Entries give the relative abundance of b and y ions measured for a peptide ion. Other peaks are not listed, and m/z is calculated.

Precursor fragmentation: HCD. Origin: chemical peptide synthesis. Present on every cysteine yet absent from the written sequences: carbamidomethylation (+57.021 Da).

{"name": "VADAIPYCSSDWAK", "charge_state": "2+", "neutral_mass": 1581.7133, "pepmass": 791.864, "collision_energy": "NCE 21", "peakList": {"286.1397": [0.05, "b3"],"357.1768": [0.24, "b4"],"470.2609": [0.38, "b5"],"557.2371": [0.07, "y9++"],"613.7792": [0.02, "y10++"],"1016.4142": [0.01, "y8"],"1113.4669": [1.00, "y9"],"1226.5510": [0.03, "y10"]}}

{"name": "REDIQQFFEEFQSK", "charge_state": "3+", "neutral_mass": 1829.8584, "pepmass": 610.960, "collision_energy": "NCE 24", "peakList": {"147.1128": [0.07, "y1"],"234.1448": [0.22, "y2"],"321.6639": [0.42, "b5++"],"362.2034": [0.09, "y3"],"384.1821": [0.03, "y6++"],"385.6932": [0.38, "b6++"],"401.1779": [0.11, "b3"],"457.7163": [0.21, "y7++"],"459.2274": [0.25, "b7++"],"509.2718": [0.21, "y4"],"514.2620": [0.55, "b4"],"531.2505": [0.08, "y8++"],"532.7616": [0.07, "b8++"],"597.2829": [0.03, "b9++"],"638.3144": [0.38, "y5"],"642.3206": [0.58, "b5"],"661.8042": [0.04, "b10++"],"767.3570": [0.78, "y6"],"770.3792": [0.98, "b6"],"914.4254": [1.00, "y7"],"917.4476": [0.44, "b7"],"1061.4939": [0.37, "y8"],"1064.5160": [0.07, "b8"],"1189.5524": [0.10, "y9"],"1193.5586": [0.03, "b9"],"1322.6012": [0.02, "b10"]}}

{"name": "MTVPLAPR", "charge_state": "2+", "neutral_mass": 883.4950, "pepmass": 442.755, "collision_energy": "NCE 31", "peakList": {"175.1190": [0.02, "y1"],"233.0954": [0.13, "b2"],"272.1717": [0.05, "y2"],"277.1765": [0.30, "y5++"],"343.2088": [0.09, "y3"],"456.2929": [0.12, "y4"],"553.3456": [1.00, "y5"],"652.4141": [0.15, "y6"],"753.4617": [0.11, "y7"]}}

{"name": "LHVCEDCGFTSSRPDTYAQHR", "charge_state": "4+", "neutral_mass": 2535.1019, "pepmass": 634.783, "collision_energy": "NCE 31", "peakList": {"175.1190": [0.09, "y1"],"251.1503": [0.20, "b2"],"256.1404": [0.01, "y4++"],"312.1779": [0.03, "y2"],"320.1496": [0.02, "b5++"],"350.2187": [0.11, "b3"],"377.6631": [0.05, "b6++"],"440.2365": [0.04, "y3"],"473.5639": [0.03, "y12+++"],"510.2493": [0.06, "b4"],"511.2736": [0.08, "y4"],"572.2863": [0.01, "y9++"],"615.8024": [0.10, "y10++"],"639.2919": [0.06, "b5"],"659.3184": [0.45, "y11++"],"674.3369": [0.02, "y5"],"709.8422": [1.00, "y12++"],"754.3188": [0.11, "b6"],"775.3846": [0.10, "y6"],"783.3764": [0.22, "y13++"],"811.8871": [0.37, "y14++"],"881.3696": [0.02, "b15++"],"891.9025": [0.05, "y15++"],"914.3495": [0.03, "b7"],"931.8934": [0.01, "b16++"],"949.4160": [0.03, "y16++"],"971.3710": [0.16, "b8"],"987.4643": [0.05, "y8"],"1013.9373": [0.03, "y17++"],"1118.4393": [0.02, "b9"]}}

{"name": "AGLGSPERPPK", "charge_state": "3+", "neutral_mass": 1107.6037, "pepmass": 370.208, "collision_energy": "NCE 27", "peakList": {"129.0659": [0.10, "b2"],"171.1128": [0.14, "y3++"],"242.1499": [0.01, "b3"],"244.1656": [0.02, "y2"],"341.2183": [0.07, "y3"],"362.2110": [1.00, "y6++"],"405.7271": [0.18, "y7++"],"434.2378": [0.35, "y8++"],"490.7798": [0.10, "y9++"],"497.3195": [0.06, "y4"],"519.2905": [0.17, "y10++"],"626.3621": [0.08, "y5"],"723.4148": [0.45, "y6"],"810.4468": [0.04, "y7"],"867.4683": [0.18, "y8"]}}

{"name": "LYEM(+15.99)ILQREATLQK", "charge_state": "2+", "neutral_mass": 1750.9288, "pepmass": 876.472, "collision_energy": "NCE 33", "peakList": {"147.1128": [0.64, "y1"],"275.1714": [0.63, "y2"],"277.1547": [0.81, "b2"],"388.2554": [0.47, "y3"],"406.1973": [0.55, "b3"],"489.3031": [0.38, "y4"],"532.2839": [0.13, "b8++"],"553.2327": [0.53, "b4"],"560.3402": [0.28, "y5"],"596.8052": [0.13, "b9++"],"632.3237": [0.28, "b10++"],"666.3167": [0.26, "b5"],"682.8476": [0.29, "b11++"],"689.3828": [0.20, "y6"],"738.3979": [0.21, "y12++"],"779.4008": [0.21, "b6"],"819.9296": [0.22, "y13++"],"845.4839": [0.29, "y7"],"973.5425": [0.64, "y8"],"1086.6266": [1.00, "y9"],"1192.6030": [0.15, "b9"],"1199.7107": [0.49, "y10"],"1263.6401": [0.29, "b10"],"1346.7461": [0.16, "y11"],"1364.6879": [0.36, "b11"],"1475.7887": [0.20, "y12"],"1477.7720": [0.44, "b12"],"1605.8304": [0.17, "b13"]}}

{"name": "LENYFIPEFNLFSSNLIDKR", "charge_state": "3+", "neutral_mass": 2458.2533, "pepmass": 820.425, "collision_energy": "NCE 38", "peakList": {"175.1190": [0.27, "y1"],"243.1339": [0.46, "b2"],"303.2139": [1.00, "y2"],"357.1768": [0.28, "b3"],"418.2408": [0.11, "y3"],"520.2402": [0.06, "b4"],"531.3250": [0.05, "y4"],"596.8379": [0.01, "y10++"],"644.4090": [0.02, "y5"],"667.3086": [0.05, "b5"],"727.3936": [0.07, "y12++"],"758.4519": [0.06, "y6"],"780.3926": [0.01, "b6"],"840.4412": [0.19, "y14++"],"845.4839": [0.16, "y7"],"896.9832": [0.02, "y15++"],"932.5160": [0.46, "y8"],"1079.5844": [0.53, "y9"],"1192.6685": [0.15, "y10"],"1306.7114": [0.14, "y11"],"1453.7798": [0.09, "y12"],"1582.8224": [0.02, "y13"],"1679.8751": [0.09, "y14"]}}

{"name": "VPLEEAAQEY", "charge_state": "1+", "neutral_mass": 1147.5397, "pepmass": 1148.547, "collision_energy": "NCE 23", "peakList": {"439.1823": [0.04, "y3"],"439.2551": [0.06, "b4"],"510.2195": [0.02, "y4"],"568.2977": [0.22, "b5"],"581.2566": [0.02, "y5"],"639.3348": [0.39, "b6"],"710.3719": [0.54, "b7"],"838.4305": [0.76, "b8"],"839.3417": [0.05, "y7"],"952.4258": [0.02, "y8"],"967.4731": [1.00, "b9"],"1049.4786": [0.09, "y9"]}}

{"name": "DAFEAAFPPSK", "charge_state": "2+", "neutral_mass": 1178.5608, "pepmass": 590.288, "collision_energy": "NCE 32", "peakList": {"147.1128": [0.03, "y1"],"187.0713": [0.14, "b2"],"234.1448": [0.03, "y2"],"331.1976": [0.12, "y3"],"334.1397": [0.13, "b3"],"428.2504": [1.00, "y4"],"463.1823": [0.05, "b4"],"497.2556": [0.01, "y9++"],"534.2195": [0.04, "b5"],"575.3188": [0.17, "y5"],"605.2566": [0.03, "b6"],"646.3559": [0.17, "y6"],"717.3930": [0.42, "y7"],"846.4356": [0.25, "y8"],"993.5040": [0.07, "y9"]}}

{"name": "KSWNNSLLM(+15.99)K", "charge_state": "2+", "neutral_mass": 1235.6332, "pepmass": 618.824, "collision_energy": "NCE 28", "peakList": {"147.1128": [0.53, "y1"],"216.1343": [0.28, "b2"],"294.1482": [0.92, "y2"],"359.1694": [0.05, "b6++"],"402.2136": [0.12, "b3"],"407.2323": [0.38, "y3"],"415.7114": [0.05, "b7++"],"472.2534": [0.08, "b8++"],"511.2604": [0.08, "y8++"],"516.2565": [0.05, "b4"],"520.3163": [0.12, "y4"],"545.7711": [0.08, "b9++"],"554.7764": [0.05, "y9++"],"607.3484": [0.25, "y5"],"630.2994": [0.08, "b5"],"717.3315": [0.15, "b6"],"721.3913": [0.25, "y6"],"830.4155": [0.47, "b7"],"835.4342": [0.35, "y7"],"943.4996": [0.80, "b8"],"1021.5135": [0.53, "y8"],"1090.5350": [0.25, "b9"],"1108.5455": [1.00, "y9"]}}

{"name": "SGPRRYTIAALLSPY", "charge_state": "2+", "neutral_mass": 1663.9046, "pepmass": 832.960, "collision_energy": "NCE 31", "peakList": {"182.0812": [0.04, "y1"],"279.1339": [1.00, "y2"],"366.1660": [0.27, "y3"],"398.2146": [0.03, "b4"],"501.7776": [0.04, "b9++"],"537.2961": [0.12, "b10++"],"554.3157": [0.04, "b5"],"593.8382": [0.25, "b11++"],"650.3802": [0.34, "b12++"],"693.8962": [0.50, "b13++"],"712.4064": [0.01, "y12++"],"717.3791": [0.01, "b6"],"742.4226": [0.06, "b14++"],"1186.6691": [0.01, "b11"],"1299.7532": [0.03, "b12"]}}

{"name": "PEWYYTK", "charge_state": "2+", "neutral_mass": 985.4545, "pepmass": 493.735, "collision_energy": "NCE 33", "peakList": {"147.1128": [0.55, "y1"],"227.1026": [1.00, "b2"],"248.1605": [0.67, "y2"],"411.2238": [0.80, "y3"],"413.1819": [0.38, "b3"],"574.2871": [0.51, "y4"],"576.2453": [0.23, "b4"],"739.3086": [0.05, "b5"],"760.3665": [0.94, "y5"],"889.4091": [0.70, "y6"]}}